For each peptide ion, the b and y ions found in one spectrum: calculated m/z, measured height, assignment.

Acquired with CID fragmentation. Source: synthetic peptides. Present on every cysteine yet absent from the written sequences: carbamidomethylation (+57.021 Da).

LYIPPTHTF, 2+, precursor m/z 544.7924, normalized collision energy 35
166.086:5.0 <y1>
253.124:3.0 <y4²⁺>
267.134:2.0 <y2>
277.155:59.0 <b2>
350.177:7.0 <y6²⁺>
390.239:48.0 <b3>
404.193:1.0 <y3>
406.719:13.0 <y7²⁺>
411.729:1.0 <b7²⁺>
462.253:18.0 <b8²⁺>
487.292:3.0 <b4>
488.250:4.0 <y8²⁺>
505.241:3.0 <y4>
584.344:1.0 <b5>
602.293:3.0 <y5>
685.392:4.0 <b6>
699.346:100.0 <y6>
812.430:21.0 <y7>
923.499:5.0 <b8>

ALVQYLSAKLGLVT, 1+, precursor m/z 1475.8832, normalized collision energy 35
502.324:5.9 <y5>
575.319:23.5 <b5>
630.419:38.2 <y6>
688.403:44.1 <b6>
701.456:11.8 <y7>
775.435:20.6 <b7>
788.488:26.5 <y8>
846.472:79.4 <b8>
901.572:8.8 <y9>
974.567:17.7 <b9>
1064.635:2.9 <y10>
1087.651:100.0 <b10>
1144.672:29.4 <b11>
1257.757:32.3 <b12>
1356.825:73.5 <b13>
1404.846:5.9 <y13>

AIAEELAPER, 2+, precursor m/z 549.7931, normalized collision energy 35
175.119:2.0 <y1>
185.128:6.0 <b2>
256.166:4.0 <b3>
304.162:2.0 <y2>
357.693:2.0 <y6²⁺>
385.208:7.0 <b4>
401.214:100.0 <y3>
457.733:14.0 <y8²⁺>
472.251:74.0 <y4>
514.251:22.0 <b5>
585.336:35.0 <y5>
627.335:49.0 <b6>
698.372:71.0 <b7>
714.378:19.0 <y6>
795.425:4.0 <b8>
843.421:13.0 <y7>
914.458:37.0 <y8>
924.467:2.0 <b9>

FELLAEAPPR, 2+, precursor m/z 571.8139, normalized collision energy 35
175.119:2.0 <y1>
272.172:2.0 <y2>
277.118:21.0 <b2>
369.224:100.0 <y3>
390.202:27.0 <b3>
433.758:8.0 <y8²⁺>
440.262:54.0 <y4>
498.280:1.0 <y9²⁺>
503.286:23.0 <b4>
574.324:3.0 <b5>
640.341:59.0 <y6>
703.366:26.0 <b6>
753.425:25.0 <y7>
774.403:83.0 <b7>
866.509:30.0 <y8>
871.456:2.0 <b8>

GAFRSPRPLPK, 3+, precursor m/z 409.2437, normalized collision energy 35
129.066:4.0 <b2>
147.113:2.0 <y1>
227.655:2.0 <y4²⁺>
244.166:3.0 <y2>
386.714:5.0 <b7²⁺>
397.748:5.0 <y7²⁺>
435.241:2.0 <b8²⁺>
454.302:1.0 <y4>
491.783:100.0 <b9²⁺>
519.267:1.0 <b5>
540.309:14.0 <b10²⁺>
549.333:37.0 <y9²⁺>

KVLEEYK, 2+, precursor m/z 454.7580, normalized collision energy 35
147.113:5.0 <y1>
228.171:5.0 <b2>
310.176:42.0 <y2>
341.255:4.0 <b3>
439.219:17.0 <y3>
470.297:4.0 <b4>
568.261:14.0 <y4>
599.340:23.0 <b5>
681.345:99.0 <y5>
762.403:17.0 <b6>
780.414:100.0 <y6>

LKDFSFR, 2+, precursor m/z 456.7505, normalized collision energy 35
242.186:14.0 <b2>
322.187:2.0 <y2>
357.213:6.0 <b3>
400.208:22.0 <y6²⁺>
409.219:4.0 <y3>
504.282:1.0 <b4>
556.288:16.0 <y4>
671.315:100.0 <y5>
799.410:2.0 <y6>

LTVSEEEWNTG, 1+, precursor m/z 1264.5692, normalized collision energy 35
606.252:4.0 <y5>
659.325:4.0 <b6>
735.294:2.0 <y6>
788.367:13.0 <b7>
864.337:2.0 <y7>
951.369:7.0 <y8>
974.447:34.0 <b8>
1050.438:4.0 <y9>
1088.490:48.0 <b9>
1151.485:2.0 <y10>
1189.537:100.0 <b10>

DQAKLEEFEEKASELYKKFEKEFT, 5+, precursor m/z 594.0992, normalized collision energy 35
244.093:23.1 <b2>
444.911:30.8 <y10³⁺>
464.742:15.4 <y7²⁺>
528.790:7.7 <y8²⁺>
540.615:15.4 <y13³⁺>
556.309:15.4 <b5>
610.322:15.4 <y9²⁺>
626.328:38.5 <y15³⁺>
666.864:23.1 <y10²⁺>
669.342:38.5 <y16³⁺>
685.352:15.4 <b6>
709.844:53.9 <b12²⁺>
718.365:84.6 <y17³⁺>
761.379:100.0 <y18³⁺>
774.901:15.4 <y12²⁺>
800.383:15.4 <y6>
804.393:30.8 <y19³⁺>
810.419:15.4 <y13²⁺>
814.394:23.1 <b7>
815.072:15.4 <b20³⁺>
817.881:7.7 <b14²⁺>
842.088:92.3 <y20³⁺>

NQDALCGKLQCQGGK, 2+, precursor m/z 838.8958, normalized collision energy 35
243.109:3.5 <b2>
261.156:5.9 <y3>
358.136:9.4 <b3>
389.214:7.1 <y4>
395.697:4.7 <y7²⁺>
429.173:14.1 <b4>
459.745:2.4 <y8²⁺>
488.256:1.2 <y9²⁺>
500.748:2.4 <b9²⁺>
542.257:9.4 <b5>
549.245:29.4 <y5>
564.777:2.4 <b10²⁺>
568.271:10.6 <y10²⁺>
624.813:4.7 <y11²⁺>
644.792:3.5 <b11²⁺>
660.332:100.0 <y12²⁺>
677.304:25.9 <y6>
702.288:12.9 <b6>
708.822:4.7 <b12²⁺>
717.845:44.7 <y13²⁺>
737.332:3.5 <b13²⁺>
759.309:7.1 <b7>
765.843:9.4 <b14²⁺>
781.874:20.0 <y14²⁺>
790.388:50.6 <y7>
887.404:10.6 <b8>
918.483:14.1 <y8>
975.504:55.3 <y9>
1000.488:21.2 <b9>
1128.547:24.7 <b10>
1135.535:62.4 <y10>
1248.619:28.2 <y11>
1288.577:7.1 <b11>
1319.656:12.9 <y12>
1416.636:10.6 <b12>
1434.683:12.9 <y13>
1473.657:3.5 <b13>
1530.679:3.5 <b14>

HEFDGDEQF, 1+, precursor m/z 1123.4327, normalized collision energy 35
414.177:5.0 <b3>
529.204:27.0 <b4>
538.214:1.0 <y4>
586.226:2.0 <b5>
701.253:49.0 <b6>
710.263:5.0 <y6>
830.295:50.0 <b7>
857.331:38.0 <y7>
958.354:100.0 <b8>
986.374:6.0 <y8>